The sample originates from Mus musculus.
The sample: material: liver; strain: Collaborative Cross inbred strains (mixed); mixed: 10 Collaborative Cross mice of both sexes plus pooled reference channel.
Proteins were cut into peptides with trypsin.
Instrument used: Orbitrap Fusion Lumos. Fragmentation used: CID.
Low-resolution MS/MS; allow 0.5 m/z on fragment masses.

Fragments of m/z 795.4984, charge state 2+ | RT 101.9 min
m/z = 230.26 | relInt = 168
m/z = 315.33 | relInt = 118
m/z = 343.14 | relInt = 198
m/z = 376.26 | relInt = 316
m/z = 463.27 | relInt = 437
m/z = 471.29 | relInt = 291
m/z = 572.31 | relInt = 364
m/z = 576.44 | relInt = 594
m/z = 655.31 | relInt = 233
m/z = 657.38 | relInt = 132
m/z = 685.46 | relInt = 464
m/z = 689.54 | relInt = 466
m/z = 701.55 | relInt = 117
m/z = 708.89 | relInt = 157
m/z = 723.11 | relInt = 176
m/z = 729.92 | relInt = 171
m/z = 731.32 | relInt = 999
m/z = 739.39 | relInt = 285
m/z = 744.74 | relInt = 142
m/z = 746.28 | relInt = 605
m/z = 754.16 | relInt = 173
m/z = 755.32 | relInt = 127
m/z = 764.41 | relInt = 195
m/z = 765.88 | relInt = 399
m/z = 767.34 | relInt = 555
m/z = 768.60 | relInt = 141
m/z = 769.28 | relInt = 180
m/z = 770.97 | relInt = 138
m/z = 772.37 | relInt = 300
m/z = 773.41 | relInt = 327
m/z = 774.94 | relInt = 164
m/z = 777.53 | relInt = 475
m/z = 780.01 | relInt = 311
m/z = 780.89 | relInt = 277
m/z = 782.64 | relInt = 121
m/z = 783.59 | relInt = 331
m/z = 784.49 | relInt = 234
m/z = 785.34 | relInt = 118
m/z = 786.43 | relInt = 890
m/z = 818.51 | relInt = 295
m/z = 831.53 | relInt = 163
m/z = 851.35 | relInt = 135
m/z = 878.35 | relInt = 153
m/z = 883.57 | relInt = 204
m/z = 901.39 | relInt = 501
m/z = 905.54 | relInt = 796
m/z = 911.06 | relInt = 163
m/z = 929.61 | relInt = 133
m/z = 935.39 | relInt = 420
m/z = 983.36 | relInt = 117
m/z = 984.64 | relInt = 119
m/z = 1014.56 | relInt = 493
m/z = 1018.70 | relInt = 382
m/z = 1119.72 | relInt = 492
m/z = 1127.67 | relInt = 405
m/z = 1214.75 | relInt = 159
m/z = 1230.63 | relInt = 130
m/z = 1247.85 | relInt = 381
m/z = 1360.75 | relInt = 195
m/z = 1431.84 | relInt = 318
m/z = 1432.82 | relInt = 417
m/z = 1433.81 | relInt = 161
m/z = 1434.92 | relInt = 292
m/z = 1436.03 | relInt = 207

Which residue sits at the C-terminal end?
Lysine (K).

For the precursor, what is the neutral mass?
From (m/z − 1.00728) × 2 we get 1588.982 Da.

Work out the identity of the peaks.
376.26 y1; 463.27 y2; 576.44 y3; 689.54 y4; 818.51 y5; 905.54 y6; 1018.70 y7; 1119.72 y8; 1247.85 y9; 343.14 b1; 471.29 b2; 572.31 b3; 685.46 b4; 772.37 b5; 901.39 b6; 1014.56 b7; 1127.67 b8; 1214.75 b9; 1230.63 y9-NH3; 883.57 b6-H2O; 315.33 a1; 657.38 a4; 786.43 prec-H2O++

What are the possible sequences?
[TMT6plex]-LQTLSEILSK[TMT6plex] 99%

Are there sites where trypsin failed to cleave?
Missed cleavages: none.

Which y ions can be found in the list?
y1, y2, y3, y4, y5, y6, y7, y8 and y9.

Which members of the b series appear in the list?
b1, b2, b3, b4, b5, b6, b7, b8 and b9.

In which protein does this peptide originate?
Inhibitor of nuclear factor kappa-B kinase subunit epsilon (Ikbke, Q9R0T8), residues 501 to 510.